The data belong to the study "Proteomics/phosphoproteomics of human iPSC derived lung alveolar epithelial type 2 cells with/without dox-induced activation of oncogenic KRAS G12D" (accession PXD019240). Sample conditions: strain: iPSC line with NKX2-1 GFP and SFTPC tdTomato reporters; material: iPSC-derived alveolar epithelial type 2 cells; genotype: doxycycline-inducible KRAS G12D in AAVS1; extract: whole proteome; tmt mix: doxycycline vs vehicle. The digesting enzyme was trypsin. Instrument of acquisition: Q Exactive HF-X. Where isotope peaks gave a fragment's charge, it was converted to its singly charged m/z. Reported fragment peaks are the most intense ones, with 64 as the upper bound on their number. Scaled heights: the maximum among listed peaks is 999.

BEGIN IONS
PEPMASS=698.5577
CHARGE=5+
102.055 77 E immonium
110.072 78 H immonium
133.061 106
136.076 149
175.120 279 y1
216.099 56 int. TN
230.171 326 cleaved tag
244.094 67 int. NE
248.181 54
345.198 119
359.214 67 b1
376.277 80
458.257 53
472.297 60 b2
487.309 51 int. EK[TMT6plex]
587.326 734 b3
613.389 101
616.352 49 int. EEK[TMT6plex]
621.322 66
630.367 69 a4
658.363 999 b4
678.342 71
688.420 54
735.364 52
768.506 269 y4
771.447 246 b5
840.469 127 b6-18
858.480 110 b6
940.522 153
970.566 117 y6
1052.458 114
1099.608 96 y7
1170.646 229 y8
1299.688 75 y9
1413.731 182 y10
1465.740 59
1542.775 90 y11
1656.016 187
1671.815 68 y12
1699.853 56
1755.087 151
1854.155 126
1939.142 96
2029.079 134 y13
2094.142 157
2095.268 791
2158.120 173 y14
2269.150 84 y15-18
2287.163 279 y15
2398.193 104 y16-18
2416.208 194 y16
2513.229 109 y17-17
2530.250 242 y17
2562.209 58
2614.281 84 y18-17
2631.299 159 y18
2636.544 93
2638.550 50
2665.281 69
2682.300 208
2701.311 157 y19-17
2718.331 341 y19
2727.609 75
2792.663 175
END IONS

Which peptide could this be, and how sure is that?
[TMT6plex]-ELDAISTNEEEK[TMT6plex]EENEAESDVK[TMT6plex]HR
Certainty: firm, 99%

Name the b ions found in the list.
b1, b2, b3, b4, b5 and b6.

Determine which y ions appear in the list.
y1, y4, y6, y7, y8, y9, y10, y11, y12, y13, y14, y15, y16, y17, y18 and y19.